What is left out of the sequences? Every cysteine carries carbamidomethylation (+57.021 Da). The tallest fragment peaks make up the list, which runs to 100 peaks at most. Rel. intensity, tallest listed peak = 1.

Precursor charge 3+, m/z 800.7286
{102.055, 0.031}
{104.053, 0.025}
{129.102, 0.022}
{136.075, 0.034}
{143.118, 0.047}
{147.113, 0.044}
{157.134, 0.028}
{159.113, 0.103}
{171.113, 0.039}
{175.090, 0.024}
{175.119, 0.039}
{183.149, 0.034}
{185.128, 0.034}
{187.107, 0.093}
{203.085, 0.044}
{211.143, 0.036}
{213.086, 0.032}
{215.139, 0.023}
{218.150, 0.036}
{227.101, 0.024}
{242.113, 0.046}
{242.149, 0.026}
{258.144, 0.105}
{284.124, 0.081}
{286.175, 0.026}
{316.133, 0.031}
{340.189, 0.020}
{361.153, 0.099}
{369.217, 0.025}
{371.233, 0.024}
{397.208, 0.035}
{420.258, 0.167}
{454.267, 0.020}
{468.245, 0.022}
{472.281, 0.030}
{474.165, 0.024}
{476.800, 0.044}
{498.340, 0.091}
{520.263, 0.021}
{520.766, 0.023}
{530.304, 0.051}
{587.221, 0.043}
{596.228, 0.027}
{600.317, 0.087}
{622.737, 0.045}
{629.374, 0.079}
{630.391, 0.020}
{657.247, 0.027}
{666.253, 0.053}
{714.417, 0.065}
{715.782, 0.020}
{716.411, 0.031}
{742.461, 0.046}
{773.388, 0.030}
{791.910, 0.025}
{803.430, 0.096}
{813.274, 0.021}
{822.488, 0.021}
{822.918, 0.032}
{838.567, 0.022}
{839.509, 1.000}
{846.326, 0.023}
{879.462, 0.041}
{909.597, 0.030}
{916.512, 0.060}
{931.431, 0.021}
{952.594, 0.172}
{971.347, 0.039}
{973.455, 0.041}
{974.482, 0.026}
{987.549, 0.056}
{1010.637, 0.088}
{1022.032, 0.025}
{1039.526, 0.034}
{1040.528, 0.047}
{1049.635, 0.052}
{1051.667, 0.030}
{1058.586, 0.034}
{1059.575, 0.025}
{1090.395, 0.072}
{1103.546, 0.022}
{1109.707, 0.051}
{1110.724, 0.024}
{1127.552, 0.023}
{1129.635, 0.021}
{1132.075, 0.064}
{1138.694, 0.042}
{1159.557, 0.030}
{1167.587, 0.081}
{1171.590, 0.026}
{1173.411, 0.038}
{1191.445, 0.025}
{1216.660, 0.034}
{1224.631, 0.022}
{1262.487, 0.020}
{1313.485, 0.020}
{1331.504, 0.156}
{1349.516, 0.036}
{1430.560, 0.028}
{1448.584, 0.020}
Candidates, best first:
1. MAGTPSDGEDETASVLPLVNQLR, 99%
Molecular formula: C100H166N28O38S
Matched intensity: 51%
Backbone bonds with an ion: 13 of 22
Observed mass: 2399.164 Da
Order not fixed by the main ion series: M1-A2, G3-T4, P5-E9, D10-E11, N20-L22
Peak annotations:
839.509	y7
952.594	y8
420.258	y7 2+
1331.504	b14-H2O
258.144	internal-ASV
159.113	internal-SV-CO
361.153	b4
187.107	internal-SV
629.374	y5
1090.395	b11
530.304	y4
742.461	y6
476.800	y8 2+
203.085	b2
1138.694	y10
175.119	y1
211.143	internal-LP
1349.516	b14
183.149	internal-LP-CO
102.055	E immonium
1051.667	y9
1430.560	b15-H2O
242.149	internal-QL
1191.445	b12
104.053	M immonium
175.090	a2
846.326	b9
822.488	y7-NH3
1448.584	b15
1262.487	b13

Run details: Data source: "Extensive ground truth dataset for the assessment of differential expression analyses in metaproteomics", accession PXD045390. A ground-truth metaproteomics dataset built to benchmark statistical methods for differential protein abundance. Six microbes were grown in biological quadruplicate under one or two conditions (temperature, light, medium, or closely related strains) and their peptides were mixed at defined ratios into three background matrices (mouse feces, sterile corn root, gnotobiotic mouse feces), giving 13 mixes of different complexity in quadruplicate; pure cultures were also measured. Proteolysis was carried out with trypsin. Spectra were acquired by HCD fragmentation; the instrument was Orbitrap Exploris 480.